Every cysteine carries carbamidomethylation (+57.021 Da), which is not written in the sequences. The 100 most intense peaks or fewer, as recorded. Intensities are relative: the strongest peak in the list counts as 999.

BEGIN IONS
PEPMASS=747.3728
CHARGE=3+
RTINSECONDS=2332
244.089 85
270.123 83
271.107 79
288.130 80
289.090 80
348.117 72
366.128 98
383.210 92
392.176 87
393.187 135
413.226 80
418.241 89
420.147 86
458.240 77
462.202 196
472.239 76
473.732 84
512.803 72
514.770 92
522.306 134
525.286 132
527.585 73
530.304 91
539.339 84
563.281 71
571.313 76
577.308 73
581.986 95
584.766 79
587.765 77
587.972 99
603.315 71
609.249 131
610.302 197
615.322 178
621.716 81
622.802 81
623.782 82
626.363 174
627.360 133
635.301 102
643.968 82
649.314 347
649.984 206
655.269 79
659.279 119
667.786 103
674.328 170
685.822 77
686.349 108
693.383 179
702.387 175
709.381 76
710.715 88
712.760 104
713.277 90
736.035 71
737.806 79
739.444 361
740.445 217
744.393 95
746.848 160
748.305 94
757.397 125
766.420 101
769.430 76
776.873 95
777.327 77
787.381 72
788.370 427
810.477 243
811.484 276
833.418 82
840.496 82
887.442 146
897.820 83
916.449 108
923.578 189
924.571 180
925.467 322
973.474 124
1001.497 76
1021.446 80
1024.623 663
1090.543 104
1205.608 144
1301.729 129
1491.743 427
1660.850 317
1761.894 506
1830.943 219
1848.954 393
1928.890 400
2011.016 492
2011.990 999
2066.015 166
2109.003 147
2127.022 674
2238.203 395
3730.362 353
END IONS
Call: IDYSTEETNYTLALSHLAAK 99%
PTMs: none | Chemical formula: C99H154N24O35 | Monoisotopic mass: 2239.1008 Da | Precursor mass error: -1.9 ppm | Bond coverage: 13 of 19 | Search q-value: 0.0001 | Protein's organism: Caulobacter vibrioides
Peaks accounted for: DYS-H2O internal = 348.117, DYS internal = 366.128, b3 = 392.176, y10 2+ = 512.803, y5-NH3 = 522.306, y5 = 539.339, y6 = 626.363, y13-NH3 2+ = 693.383, y7 = 739.444, y7 13C = 740.445, y14-H2O 2+ = 757.397, y14 2+ = 766.420, y8 = 810.477, y17-NH3 2+ = 916.449, y9 = 923.578, y10 = 1024.623, y12 = 1301.729, y15 = 1660.850, y16 = 1761.894, y17-H2O = 1830.943, y17 = 1848.954, y18 = 2011.990, y19-H2O = 2109.003, y19 = 2127.022

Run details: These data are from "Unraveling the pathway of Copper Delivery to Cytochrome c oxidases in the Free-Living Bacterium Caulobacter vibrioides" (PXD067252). The sample derives from Caulobacter vibrioides NA1000. The protein sample was treated with trypsin for digestion. The peptides were measured on timsTOF Pro.